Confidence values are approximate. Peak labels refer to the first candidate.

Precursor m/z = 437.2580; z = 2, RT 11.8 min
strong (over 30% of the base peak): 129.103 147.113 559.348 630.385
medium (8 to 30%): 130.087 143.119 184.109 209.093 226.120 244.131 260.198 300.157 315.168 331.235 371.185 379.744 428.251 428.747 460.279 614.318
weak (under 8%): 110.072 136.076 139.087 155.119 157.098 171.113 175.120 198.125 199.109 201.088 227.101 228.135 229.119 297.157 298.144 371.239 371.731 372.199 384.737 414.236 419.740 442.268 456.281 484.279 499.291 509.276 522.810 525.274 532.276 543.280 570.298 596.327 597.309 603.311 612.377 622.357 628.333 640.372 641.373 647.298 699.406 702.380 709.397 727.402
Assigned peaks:
147.113,y1
260.198,y2
331.235,y3
460.279,y4
559.348,y5
630.385,y6
379.744,y7^2+
244.131,b2
315.168,b3
414.236,b4
543.280,b5
614.318,b6
727.402,b7
129.103,y1-H2O
130.087,y1-NH3
442.268,y4-H2O
612.377,y6-H2O
226.120,b2-H2O
227.101,b2-NH3
297.157,b3-H2O
298.144,b3-NH3
199.109,b4-NH3^2+
525.274,b5-H2O
709.397,b7-H2O
699.406,a7
428.251,precursor-H2O^2+
428.747,precursor-NH3^2+
143.119,int(AV-CO)
171.113,int(AV)
201.088,int(EA)
229.119,int(VE)
300.157,int(AVE)
Likeliest peptide: DKAVEAIK, probability 99%
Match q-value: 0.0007; Protein: Chaperonin GroEL (groEL, A0A1M6E6S5); Protein positions: 125-132; Neutral mass: 872.501 Da; Peptide ends: one end was not made by the enzyme

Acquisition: The sample comes from Desulfofundulus sp. TPOSR. Recorded for this sample: strain: TPOSR (DSM 110707); genome: GCF_011393055.1; material: cells; treatment: methanol (20 mM) as electron donor; time: mid-exponential phase. Proteolysis: trypsin. Setup: Orbitrap Exploris 480, HCD.